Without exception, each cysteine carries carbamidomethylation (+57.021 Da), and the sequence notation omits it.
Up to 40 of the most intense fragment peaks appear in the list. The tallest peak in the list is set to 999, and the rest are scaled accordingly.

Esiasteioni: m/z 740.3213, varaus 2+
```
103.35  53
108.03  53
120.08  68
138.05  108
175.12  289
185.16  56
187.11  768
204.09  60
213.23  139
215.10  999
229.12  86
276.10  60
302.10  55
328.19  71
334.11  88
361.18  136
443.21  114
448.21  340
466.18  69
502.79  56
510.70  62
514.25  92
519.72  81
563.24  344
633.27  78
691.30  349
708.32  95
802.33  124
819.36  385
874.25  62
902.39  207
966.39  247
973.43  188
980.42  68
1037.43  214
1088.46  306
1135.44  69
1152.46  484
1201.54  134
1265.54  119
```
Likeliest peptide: DVLDAM[Oxidation]QQDSGER
P(correct): 99%
PTMs: oxidation on M6
Chemical formula: C57H94N18O26S
Precursor mass error: -1.8 ppm
Matched intensity: 87%
Observed mass: 1478.628 Da
Order taken from the database: D1-V2, G11-E12
Fragment ions:
y1: 175.12
y3: 361.18
y4: 448.21
y5: 563.24
y6: 691.30
y7: 819.36
y8: 966.39
y9: 1037.43
y10: 1152.46
y11: 1265.54
y11^2: 633.27
b2: 215.10
b3: 328.19
b4: 443.21
b5: 514.25
y7-NH3: 802.33
y8-CH4SO: 902.39
y9-CH4SO: 973.43
y9-NH3^2: 510.70
y10-CH4SO: 1088.46
y10-NH3: 1135.44
y11-CH4SO: 1201.54
a2: 187.11
parent-CH4SO^2: 708.32
int(LD): 229.12
int(M[Oxidation]Q): 276.10
int(DAM[Oxidation]): 334.11

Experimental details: enzyme=trypsin. Measured on Q Exactive HF.